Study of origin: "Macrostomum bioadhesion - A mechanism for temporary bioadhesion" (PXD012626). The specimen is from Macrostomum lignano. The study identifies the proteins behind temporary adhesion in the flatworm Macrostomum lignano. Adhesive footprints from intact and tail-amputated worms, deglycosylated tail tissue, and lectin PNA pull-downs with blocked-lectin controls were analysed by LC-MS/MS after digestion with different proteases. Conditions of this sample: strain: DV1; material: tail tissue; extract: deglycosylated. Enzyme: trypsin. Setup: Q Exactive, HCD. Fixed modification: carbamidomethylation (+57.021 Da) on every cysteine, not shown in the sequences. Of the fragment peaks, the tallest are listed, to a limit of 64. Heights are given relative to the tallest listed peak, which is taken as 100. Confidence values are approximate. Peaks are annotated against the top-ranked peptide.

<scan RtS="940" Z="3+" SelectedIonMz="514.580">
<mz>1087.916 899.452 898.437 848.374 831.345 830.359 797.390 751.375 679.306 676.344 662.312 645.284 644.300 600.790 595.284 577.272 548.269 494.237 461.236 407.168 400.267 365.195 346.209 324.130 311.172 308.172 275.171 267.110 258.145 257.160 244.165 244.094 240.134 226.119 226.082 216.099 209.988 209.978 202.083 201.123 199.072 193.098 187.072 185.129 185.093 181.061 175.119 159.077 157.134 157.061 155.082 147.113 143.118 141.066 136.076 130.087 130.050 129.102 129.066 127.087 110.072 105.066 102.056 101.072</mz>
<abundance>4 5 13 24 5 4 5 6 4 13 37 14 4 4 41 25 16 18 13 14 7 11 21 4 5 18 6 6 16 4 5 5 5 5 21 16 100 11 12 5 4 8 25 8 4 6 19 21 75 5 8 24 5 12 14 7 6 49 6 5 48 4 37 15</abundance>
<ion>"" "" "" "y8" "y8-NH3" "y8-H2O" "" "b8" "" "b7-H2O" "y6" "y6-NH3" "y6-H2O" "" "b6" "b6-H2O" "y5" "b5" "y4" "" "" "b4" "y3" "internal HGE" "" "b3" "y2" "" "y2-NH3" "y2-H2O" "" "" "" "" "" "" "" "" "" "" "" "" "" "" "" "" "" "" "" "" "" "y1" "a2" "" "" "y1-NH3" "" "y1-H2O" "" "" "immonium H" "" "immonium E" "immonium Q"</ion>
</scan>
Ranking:
* AVHGETVGENSDAQK (confidence 99%)
Chemical formula: C62H100N20O26 | Intensity explained: 50% | Order not shown by the fragments: A1-H3